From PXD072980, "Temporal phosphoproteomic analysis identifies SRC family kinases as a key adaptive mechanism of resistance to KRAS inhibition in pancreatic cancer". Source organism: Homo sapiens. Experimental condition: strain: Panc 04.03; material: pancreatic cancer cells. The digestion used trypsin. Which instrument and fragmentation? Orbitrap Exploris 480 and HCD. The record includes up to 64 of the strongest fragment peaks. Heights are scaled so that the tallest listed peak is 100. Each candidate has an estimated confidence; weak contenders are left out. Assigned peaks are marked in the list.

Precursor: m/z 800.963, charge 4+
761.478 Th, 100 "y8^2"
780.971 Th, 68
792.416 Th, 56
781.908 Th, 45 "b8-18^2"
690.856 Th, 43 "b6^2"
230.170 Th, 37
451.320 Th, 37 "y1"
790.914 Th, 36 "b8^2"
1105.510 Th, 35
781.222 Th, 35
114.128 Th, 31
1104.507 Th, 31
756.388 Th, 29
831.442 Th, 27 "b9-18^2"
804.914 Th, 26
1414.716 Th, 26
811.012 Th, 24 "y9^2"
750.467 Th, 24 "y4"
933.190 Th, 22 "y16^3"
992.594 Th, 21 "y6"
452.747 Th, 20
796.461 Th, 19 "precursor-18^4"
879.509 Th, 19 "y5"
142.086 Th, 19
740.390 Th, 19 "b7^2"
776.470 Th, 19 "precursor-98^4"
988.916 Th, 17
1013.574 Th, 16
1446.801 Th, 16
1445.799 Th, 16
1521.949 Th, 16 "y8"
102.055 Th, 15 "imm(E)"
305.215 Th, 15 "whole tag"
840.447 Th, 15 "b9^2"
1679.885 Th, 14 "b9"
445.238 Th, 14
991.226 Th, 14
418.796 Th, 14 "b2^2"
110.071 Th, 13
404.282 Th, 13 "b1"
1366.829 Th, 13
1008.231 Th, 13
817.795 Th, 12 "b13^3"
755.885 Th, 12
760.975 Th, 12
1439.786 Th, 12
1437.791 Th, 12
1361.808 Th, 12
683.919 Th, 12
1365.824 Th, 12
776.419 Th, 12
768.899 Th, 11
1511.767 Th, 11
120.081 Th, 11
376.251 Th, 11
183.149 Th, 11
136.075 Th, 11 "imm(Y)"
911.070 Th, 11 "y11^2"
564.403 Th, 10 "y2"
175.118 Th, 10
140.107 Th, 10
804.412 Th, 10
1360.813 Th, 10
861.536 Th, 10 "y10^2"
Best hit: [TMTpro]-VK[TMTpro]GEY[Phospho]DVTVPK[TMTpro]LEGELK[TMTpro]
Est. probability: 99%
Calculated monoisotopic mass: 3199.8252 Da; Intensity explained: 45%; Backbone bonds with an ion: 11 of 16; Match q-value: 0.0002; Protein's organism: Homo sapiens; Measured neutral mass: 3199.823 Da